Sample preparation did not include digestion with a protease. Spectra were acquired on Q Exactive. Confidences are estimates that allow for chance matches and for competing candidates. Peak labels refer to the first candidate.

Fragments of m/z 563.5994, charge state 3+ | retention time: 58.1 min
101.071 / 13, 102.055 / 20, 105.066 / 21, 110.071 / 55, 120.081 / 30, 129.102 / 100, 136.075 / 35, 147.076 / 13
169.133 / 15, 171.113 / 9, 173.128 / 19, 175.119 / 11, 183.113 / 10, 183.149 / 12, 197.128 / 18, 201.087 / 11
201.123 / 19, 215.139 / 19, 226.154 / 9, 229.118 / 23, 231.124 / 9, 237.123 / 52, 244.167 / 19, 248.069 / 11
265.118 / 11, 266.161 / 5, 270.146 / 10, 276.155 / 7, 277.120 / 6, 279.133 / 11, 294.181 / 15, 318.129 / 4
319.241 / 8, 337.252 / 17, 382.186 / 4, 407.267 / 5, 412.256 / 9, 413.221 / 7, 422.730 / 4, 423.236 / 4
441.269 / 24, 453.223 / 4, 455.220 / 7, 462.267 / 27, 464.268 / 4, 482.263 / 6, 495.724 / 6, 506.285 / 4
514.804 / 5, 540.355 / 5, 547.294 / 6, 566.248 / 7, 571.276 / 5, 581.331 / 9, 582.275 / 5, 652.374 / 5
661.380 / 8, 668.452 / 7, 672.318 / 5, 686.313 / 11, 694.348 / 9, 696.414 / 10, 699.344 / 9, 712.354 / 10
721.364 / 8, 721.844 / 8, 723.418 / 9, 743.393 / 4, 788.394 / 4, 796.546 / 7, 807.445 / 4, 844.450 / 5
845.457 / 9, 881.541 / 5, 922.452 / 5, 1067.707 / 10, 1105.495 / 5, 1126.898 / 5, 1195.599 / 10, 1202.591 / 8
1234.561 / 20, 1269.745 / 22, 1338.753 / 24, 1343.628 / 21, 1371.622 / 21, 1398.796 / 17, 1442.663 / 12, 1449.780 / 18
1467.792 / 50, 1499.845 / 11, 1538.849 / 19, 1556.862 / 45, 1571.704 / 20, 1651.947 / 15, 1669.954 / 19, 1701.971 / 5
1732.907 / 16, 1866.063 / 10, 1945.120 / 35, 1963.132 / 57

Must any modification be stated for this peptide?
Yes, list carbamidomethylation on C2.

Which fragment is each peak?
{"102.055": "imm(E)", "110.071": "imm(H)", "120.081": "imm(F)", "136.075": "imm(Y)", "229.118": "y2-H2O", "248.069": "b2", "382.186": "internal PFH", "453.223": "internal PFHA", "455.220": "y4", "495.724": "b8²⁺", "566.248": "b5-H2O", "686.313": "b11²⁺", "694.348": "b6-H2O", "699.344": "y6", "712.354": "b6", "721.364": "y12²⁺", "1234.561": "b10", "1343.628": "a11", "1371.622": "b11", "1442.663": "b12", "1571.704": "b13"}

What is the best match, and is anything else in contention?
#1 SC[Carbamidomethyl]AKHKDYPFHAEV - near certain, 99%